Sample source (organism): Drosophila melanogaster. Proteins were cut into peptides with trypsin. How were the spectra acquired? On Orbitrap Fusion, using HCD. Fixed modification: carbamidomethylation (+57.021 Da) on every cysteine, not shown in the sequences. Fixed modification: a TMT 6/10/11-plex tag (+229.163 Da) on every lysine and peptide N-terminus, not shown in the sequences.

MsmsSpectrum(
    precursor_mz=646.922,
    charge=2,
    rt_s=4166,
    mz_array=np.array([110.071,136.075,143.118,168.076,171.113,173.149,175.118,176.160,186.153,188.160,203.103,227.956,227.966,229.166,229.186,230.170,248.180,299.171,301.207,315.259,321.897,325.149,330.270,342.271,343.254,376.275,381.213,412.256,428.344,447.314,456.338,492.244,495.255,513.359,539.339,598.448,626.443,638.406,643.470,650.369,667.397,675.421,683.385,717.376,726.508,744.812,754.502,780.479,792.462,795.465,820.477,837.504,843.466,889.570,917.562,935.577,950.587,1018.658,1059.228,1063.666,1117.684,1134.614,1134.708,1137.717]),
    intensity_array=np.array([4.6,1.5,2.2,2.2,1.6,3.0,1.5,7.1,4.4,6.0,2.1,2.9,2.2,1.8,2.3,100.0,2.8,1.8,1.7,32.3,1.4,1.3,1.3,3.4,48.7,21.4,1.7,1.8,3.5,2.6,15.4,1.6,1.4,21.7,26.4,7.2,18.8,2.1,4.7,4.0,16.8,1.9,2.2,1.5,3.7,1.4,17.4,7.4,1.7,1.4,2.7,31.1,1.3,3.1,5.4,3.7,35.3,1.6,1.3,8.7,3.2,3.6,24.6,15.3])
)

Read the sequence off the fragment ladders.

The precursor has m/z 646.922 and charge 2+, which gives a neutral mass of 1291.829 Da.

y series, C-terminal end first, starting from the mass of water plus a proton (19.018):
y1 376.275: +357.257 = K(+229.16)
y2 539.339: +163.064 = Y
y3 667.397: +128.058 = Q
y4 780.479: +113.082 = L/I
y5 837.504: +57.025 = G
y6 950.587: +113.083 = L/I
Final y -> MH+: 342.25 = L/I with the terminal +229.16

b ladder, read from the N-terminal end, beginning with a proton (1.007):
b1 343.254: +342.247 = L/I with the terminal +229.16
b2 456.338: +113.084 = L/I
b3 513.359: +57.021 = G
b4 626.443: +113.084 = L/I
b5 754.502: +128.059 = Q
b6 917.562: +163.060 = Y
Going from the last b ion to the whole peptide (MH+ minus water): 357.26 = K(+229.16)

The matching sequence is IIGLQYK, which has a calculated mass of 1291.827 Da. Note that the steps do not separate L from I.

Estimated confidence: high, 99%
Interpreted peaks:
imm. Y: 136.075
IG-CO internal: 143.118
IG internal: 171.113
tag ion: 230.170
GLQ internal: 299.171
a_1: 315.259
b_1: 343.254
y_1: 376.275
IGLQ internal: 412.256
a_2: 428.344
b_2: 456.338
b_3: 513.359
y_2: 539.339
a_4: 598.448
b_4: 626.443
precursor-NH3^2: 638.406
y_3-NH3: 650.369
y_3: 667.397
a_5: 726.508
b_5: 754.502
y_4: 780.479
y_5-NH3: 820.477
y_5: 837.504
a_6: 889.570
b_6: 917.562
y_6: 950.587